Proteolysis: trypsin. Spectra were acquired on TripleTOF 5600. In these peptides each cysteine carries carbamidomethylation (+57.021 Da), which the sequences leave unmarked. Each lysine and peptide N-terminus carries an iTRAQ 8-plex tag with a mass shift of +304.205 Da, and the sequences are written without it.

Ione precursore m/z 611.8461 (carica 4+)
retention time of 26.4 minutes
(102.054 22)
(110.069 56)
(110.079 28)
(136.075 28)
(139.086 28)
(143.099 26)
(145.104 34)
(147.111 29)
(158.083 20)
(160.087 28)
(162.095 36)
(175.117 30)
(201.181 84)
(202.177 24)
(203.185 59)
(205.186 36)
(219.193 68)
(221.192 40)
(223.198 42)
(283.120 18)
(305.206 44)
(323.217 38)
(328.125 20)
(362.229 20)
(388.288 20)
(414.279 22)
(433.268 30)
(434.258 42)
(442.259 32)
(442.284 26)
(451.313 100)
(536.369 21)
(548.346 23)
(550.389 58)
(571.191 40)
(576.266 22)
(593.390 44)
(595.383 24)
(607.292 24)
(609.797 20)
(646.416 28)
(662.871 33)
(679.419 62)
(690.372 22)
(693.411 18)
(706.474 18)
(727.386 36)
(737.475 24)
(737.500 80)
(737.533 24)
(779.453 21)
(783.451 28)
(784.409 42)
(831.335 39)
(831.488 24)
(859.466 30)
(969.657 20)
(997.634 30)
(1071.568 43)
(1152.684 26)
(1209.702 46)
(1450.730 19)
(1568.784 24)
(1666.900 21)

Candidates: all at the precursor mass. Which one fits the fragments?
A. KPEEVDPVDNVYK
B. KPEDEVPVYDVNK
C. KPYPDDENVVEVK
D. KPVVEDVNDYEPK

C (KPYPDDENVVEVK). The b and y ions that match come to 2 for A, 3 for B, 10 for C and 2 for D.

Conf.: 99%
Explained peaks:
y1: 451.313
y2: 550.389
y3: 679.419
b1: 737.500
b3: 997.634
b5: 1209.702
b6(2+): 662.871
b7(2+): 727.386
b8(2+): 784.409
b9: 1666.900
PDDEN internal: 571.191
immonium E: 102.054
immonium Y: 136.075